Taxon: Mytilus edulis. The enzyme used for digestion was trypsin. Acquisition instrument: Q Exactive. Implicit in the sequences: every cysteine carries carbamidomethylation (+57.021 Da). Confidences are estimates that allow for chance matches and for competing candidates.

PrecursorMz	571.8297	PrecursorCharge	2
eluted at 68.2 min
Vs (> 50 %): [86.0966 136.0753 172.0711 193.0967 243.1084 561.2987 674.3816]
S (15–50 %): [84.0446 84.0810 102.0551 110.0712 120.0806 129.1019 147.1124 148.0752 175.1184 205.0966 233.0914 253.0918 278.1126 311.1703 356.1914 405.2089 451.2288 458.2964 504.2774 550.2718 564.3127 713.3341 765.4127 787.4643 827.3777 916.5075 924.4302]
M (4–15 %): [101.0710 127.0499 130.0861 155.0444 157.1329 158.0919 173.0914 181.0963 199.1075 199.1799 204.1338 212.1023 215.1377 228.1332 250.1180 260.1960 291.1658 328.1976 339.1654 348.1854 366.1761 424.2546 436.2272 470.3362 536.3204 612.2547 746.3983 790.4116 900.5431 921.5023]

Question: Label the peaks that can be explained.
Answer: 84.0810 immonium K-NH3, 86.0966 immonium L/I, 129.1019 y1-H2O, 130.0861 y1-NH3, 147.1124 y1, 155.0444 b2-NH3, 172.0711 b2, 204.1338 y2, 243.1084 b3, 291.1658 y3, 328.1976 a4, 339.1654 b4-NH3, 348.1854 y4, 356.1914 b4, 405.2089 y5, 504.2774 y6, 561.2987 y7, 674.3816 y8, 787.4643 y9, 900.5431 y10

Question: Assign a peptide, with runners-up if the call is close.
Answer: GNALLIGVGGSGK [secure, 99%]

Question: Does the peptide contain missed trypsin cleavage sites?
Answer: No, none.

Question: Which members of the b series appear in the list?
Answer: b2, b3 and b4.